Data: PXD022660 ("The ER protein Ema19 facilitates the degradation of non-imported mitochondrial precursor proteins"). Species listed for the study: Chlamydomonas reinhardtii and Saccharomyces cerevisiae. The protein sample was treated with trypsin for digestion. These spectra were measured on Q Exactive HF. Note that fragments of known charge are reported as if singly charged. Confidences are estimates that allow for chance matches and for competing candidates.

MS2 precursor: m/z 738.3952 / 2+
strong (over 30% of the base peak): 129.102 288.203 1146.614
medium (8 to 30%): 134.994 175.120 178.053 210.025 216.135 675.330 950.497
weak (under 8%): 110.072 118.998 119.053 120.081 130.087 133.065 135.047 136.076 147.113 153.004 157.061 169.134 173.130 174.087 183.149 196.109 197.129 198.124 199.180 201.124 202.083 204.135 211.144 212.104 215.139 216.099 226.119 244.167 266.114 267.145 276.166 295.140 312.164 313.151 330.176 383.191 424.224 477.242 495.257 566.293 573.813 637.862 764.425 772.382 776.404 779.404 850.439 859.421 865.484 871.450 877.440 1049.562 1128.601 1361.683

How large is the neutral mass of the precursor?
M = (m/z − 1.00728) × 2 = 1474.776 Da.

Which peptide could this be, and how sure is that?
1. NSKPVGELTFDLR [0.99]

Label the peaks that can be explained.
[(1146.614, "y(10)"), (288.203, "y(2)"), (950.497, "y(8)"), (216.135, "int SK"), (175.120, "y(1)"), (313.151, "b(3)-NH3"), (120.081, "immonium F"), (566.293, "b(6)-NH3"), (312.164, "b(3)-H2O"), (169.134, "int PV-CO"), (1049.562, "y(9)"), (764.425, "y(6)"), (198.124, "int SK-H2O"), (202.083, "b(2)"), (197.129, "int PV"), (573.813, "y(10)^2+"), (174.087, "a(2)"), (1128.601, "y(10)-H2O"), (637.862, "y(11)^2+"), (330.176, "b(3)"), (383.191, "int PVGE"), (215.139, "int LT")]

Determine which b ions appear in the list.
b2 and b3.

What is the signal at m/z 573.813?
Ion: y(10)^2+. m/z: 573.813. Corresponds to the last 10 residues (PVGELTFDLR), charge 2+.

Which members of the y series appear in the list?
y1, y2, y6, y8, y9, y10 and y11.